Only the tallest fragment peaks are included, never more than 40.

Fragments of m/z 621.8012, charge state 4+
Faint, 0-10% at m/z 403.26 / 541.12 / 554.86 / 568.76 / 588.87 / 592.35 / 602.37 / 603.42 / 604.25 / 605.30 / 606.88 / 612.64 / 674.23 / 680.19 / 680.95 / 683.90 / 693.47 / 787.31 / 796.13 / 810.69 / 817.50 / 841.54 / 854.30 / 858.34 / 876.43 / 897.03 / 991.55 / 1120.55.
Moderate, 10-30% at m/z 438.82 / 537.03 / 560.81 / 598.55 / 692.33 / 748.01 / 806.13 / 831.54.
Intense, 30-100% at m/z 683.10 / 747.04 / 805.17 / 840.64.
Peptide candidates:
1. VFSGDDALADEIDDQYKIDINK: good
Elemental formula: C108H166N26O41 | Precursor error: +2.1 ppm | Explained intensity: 73% | Bonds covered: 7 of 21 | Observed mass: 2483.176 Da | Order not fixed by the main ion series: V1-F2, S3-A7, I12-K17, I18-K22
Annotated peaks: 438.82 = b9^2, 537.03 = y13^3, 560.81 = b11^2 or y14^3, 598.55 = y15^3, 602.37 = y5, 683.10 = y11^2, 692.33 = b7, 693.47 = b7 13C, 747.04 = y20^3, 787.31 = b8-H2O or b15-H2O^2, 805.17 = y13^2, 831.54 = y14-H2O^2, 840.64 = y14^2, 858.34 = b9-H2O, 876.43 = b9, 897.03 = y15^2, 991.55 = b10, 1120.55 = b11

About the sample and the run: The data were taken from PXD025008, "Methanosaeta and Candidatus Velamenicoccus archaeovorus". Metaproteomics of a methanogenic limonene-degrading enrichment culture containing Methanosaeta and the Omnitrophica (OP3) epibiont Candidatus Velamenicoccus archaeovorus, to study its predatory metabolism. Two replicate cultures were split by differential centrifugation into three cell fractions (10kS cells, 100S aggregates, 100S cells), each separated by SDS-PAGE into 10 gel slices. The sample: run type: fraction series; organism: Methanosaeta and Candidatus Velamenicoccus archaeovorus (enrichment culture); material: cells; medium: methanogenic medium with limonene as carbon source; fraction: gel slice 01. Proteins were cut into peptides with trypsin. Instrument = LTQ Orbitrap Velos; fragmentation = CID. Expect fragment mass errors of up to 0.5 m/z.